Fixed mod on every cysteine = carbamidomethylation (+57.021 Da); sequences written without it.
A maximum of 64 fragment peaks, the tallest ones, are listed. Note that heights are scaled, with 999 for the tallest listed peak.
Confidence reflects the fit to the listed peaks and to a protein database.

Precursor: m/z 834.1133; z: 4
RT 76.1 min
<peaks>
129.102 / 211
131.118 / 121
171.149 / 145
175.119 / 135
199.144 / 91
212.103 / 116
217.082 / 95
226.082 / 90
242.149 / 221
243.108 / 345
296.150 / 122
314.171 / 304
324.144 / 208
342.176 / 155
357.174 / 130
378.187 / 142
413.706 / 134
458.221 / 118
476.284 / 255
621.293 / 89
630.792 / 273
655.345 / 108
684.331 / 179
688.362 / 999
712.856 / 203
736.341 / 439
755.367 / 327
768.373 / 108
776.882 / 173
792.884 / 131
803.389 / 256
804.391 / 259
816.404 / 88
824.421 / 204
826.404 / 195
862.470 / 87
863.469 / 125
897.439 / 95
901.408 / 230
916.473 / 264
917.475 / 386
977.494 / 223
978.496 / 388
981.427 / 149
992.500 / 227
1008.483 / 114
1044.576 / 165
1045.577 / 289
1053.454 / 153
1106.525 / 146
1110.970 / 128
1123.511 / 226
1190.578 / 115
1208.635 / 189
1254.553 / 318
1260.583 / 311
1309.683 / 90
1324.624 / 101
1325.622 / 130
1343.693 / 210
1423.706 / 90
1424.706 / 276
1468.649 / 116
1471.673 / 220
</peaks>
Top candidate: TPGAAASGAAAASEDGSCGCLPNPGTFEECHRK
Match confidence: fairly high, 90%
Other possibilities: none
Modified residues: only the fixed ones; Formula: C134H209N43O51S3; Precursor error: -0.1 ppm; Matched intensity: 24%; Bonds covered: 11 of 32; Source protein: Mitochondrial import receptor subunit TOM40 homolog (Tomm40, Q9QYA2); Species: Mus musculus; Neutral mass: 3332.424 Da; Order not fixed by the main ion series: T1-A9, S13-E14, G16-S17, G19-C20, P22-N23, P24-K33
Peak assignments:
| m/z | ion |
|---|---|
| 129.102 | y1-H2O |
| 630.792 | y10++ |
| 684.331 | b9 |
| 736.341 | y12++ |
| 755.367 | b10 |
| 792.884 | y13++ |
| 826.404 | b11 |
| 897.439 | b12 |
| 901.408 | y15++ |
| 981.427 | y16++ |
| 1053.454 | y18++ |
| 1110.970 | y19++ |
| 1260.583 | y10 |
| 1471.673 | y12 |
Probable co-eluting peptide: LQDTYKLDPDTISR (2+), giving y1 175.119, b2 242.149, b3 357.174, b4 458.221, y4 476.284, y6 688.362, y7 803.389, b7 862.470, y8 916.473, b8 977.494, y12 1423.706

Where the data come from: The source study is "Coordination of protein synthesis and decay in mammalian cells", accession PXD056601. The sample comes from Mus musculus. Cleavage enzyme: trypsin. Acquisition: HCD on Orbitrap Exploris 480.